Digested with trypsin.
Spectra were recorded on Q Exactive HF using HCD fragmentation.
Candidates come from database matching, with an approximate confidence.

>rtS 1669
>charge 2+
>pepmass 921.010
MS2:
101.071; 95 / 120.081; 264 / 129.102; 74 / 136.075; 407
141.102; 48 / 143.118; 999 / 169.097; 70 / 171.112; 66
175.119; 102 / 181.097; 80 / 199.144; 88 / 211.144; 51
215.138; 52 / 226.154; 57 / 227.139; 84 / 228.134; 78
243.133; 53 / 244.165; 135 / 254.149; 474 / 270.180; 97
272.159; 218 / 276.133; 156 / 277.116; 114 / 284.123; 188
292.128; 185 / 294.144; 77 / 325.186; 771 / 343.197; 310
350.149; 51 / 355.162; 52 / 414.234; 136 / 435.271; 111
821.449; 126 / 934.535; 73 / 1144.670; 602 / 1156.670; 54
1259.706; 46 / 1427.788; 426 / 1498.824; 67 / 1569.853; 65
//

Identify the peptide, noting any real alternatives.
[+57.0215]-ITAAPADPILGLTDIFR
Reliability: highly likely, 90%

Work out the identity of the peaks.
175.119 y(1), 435.271 y(3), 821.449 y(7), 934.535 y(8), 1144.670 y(10), 1259.706 y(11), 1427.788 y(13), 1498.824 y(14), 1569.853 y(15), 171.112 b(1), 272.159 b(2), 343.197 b(3), 414.234 b(4), 254.149 b(2)-H2O, 325.186 b(3)-H2O, 143.118 a(1), 244.165 a(2), 141.102 int AP-CO, 169.097 int AP, 211.144 int PI, 215.138 int LT, 284.123 int PAD, 355.162 int APAD, 120.081 Imm-F

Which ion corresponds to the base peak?
Peak at m/z 143.118, assigned a(1): the first residue (I), charge 1+, minus CO.

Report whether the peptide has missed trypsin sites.
No.

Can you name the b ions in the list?
b1, b2, b3 and b4.

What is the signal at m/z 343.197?
You are looking at b(3) at m/z 343.197, which corresponds to the first 3 residues (ITA), charge 1+.